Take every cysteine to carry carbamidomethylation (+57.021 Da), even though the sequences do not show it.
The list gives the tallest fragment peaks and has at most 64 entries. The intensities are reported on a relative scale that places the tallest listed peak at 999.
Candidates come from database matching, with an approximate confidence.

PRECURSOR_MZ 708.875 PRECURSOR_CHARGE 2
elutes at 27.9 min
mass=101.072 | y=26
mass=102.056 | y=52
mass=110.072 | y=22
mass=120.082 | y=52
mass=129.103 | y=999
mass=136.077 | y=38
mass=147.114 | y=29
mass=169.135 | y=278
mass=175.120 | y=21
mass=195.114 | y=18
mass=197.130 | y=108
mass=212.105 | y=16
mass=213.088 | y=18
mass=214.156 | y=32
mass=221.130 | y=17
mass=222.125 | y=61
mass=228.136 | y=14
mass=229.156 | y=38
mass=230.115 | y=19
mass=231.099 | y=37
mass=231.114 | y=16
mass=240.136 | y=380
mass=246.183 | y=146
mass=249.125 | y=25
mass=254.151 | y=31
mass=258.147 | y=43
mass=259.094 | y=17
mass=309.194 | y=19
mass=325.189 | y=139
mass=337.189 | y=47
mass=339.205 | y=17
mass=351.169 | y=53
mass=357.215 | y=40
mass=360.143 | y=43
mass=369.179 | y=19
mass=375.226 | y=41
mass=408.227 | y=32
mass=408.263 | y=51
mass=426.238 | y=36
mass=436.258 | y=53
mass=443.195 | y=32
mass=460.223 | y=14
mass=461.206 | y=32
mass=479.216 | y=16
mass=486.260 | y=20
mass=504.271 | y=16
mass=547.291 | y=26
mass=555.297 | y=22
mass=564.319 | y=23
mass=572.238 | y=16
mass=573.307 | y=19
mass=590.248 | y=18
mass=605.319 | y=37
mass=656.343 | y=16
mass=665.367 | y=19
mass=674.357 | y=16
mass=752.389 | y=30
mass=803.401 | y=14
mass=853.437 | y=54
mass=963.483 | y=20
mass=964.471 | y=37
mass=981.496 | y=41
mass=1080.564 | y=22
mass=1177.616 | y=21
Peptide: (-17.03)-QKPVQTFTEEKV
Confidence: secure
Modified residues: cyclisation to pyroglutamate on the N-terminus
Explained intensity: 44%
Bond coverage: 9 of 11
Species: Homo sapiens
Assignments: {"immonium Q": 101.072, "immonium E": 102.056, "immonium F": 120.082, "b2-H2O": 222.125, "y2-NH3": 229.156, "b2": 240.136, "y2": 246.183, "a3": 309.194, "int PVQ": 325.189, "b3": 337.189, "y3-H2O": 357.215, "int TEE": 360.143, "y3": 375.226, "a4": 408.263, "int PVQT": 426.238, "b4": 436.258, "int TFTE": 479.216, "y4-H2O": 486.260, "y4": 504.271, "b5-NH3": 547.291, "b5": 564.319, "int PVQTF": 573.307, "y5": 605.319, "b6": 665.367, "int PVQTFT": 674.357, "y6": 752.389, "y7": 853.437, "y8-H2O": 963.483, "y8-NH3": 964.471, "y8": 981.496, "y9": 1080.564, "y10": 1177.616}

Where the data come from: The sample analysed here came from Homo sapiens. Sample details: clinical group: histologically normal; time: adult; material: B cells; extract: basic reversed-phase peptide fractionation; method: basic reversed-phase fractionation, LTQ Orbitrap Velos; fraction: 16. Peptide fragmentation: HCD.